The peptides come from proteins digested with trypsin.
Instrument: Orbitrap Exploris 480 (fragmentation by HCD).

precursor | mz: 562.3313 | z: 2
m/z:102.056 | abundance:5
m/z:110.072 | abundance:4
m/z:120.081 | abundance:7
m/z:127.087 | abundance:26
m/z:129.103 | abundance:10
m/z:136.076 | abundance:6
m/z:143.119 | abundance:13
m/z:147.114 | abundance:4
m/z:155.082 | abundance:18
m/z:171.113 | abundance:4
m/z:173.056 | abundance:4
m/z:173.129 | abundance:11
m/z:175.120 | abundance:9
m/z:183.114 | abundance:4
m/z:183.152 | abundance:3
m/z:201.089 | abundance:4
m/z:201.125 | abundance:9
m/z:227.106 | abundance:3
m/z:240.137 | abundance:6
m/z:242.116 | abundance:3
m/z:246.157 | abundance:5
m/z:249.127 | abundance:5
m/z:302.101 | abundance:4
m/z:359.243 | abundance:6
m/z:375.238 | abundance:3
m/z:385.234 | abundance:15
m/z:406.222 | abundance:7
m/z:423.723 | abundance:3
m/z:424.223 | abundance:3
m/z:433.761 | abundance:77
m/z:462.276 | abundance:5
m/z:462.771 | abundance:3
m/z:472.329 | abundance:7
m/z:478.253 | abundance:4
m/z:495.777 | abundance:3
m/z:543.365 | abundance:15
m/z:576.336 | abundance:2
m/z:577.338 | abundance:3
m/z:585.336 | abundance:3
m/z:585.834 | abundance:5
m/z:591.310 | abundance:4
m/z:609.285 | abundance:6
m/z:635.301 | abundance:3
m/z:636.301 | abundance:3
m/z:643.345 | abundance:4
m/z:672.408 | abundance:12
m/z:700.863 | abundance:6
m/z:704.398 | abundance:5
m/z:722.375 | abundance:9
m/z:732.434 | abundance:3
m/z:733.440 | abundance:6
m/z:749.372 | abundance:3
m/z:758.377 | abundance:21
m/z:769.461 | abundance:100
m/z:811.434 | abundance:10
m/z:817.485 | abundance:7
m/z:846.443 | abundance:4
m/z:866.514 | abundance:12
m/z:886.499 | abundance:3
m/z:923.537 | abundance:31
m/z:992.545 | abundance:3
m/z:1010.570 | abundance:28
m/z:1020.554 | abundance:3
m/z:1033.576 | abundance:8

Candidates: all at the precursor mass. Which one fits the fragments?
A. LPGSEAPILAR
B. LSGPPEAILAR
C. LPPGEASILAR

Selected: B, LSGPPEAILAR.

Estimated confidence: firm
Annotation: 769.461 -> y7, 433.761 -> y8++, 923.537 -> y9, 1010.570 -> y10, 127.087 -> int GP-CO, 155.082 -> int GP, 543.365 -> y5, 385.234 -> y7++, 866.514 -> y8, 672.408 -> y6, 173.129 -> a2, 175.120 -> y1, 201.125 -> b2, 472.329 -> y4, 240.137 -> b3-H2O, 359.243 -> y3, 246.157 -> y2, 462.276 -> y9++, 102.056 -> immonium E, 201.089 -> int EA, 183.114 -> b2-H2O, 242.116 -> int SGP, 227.106 -> int PE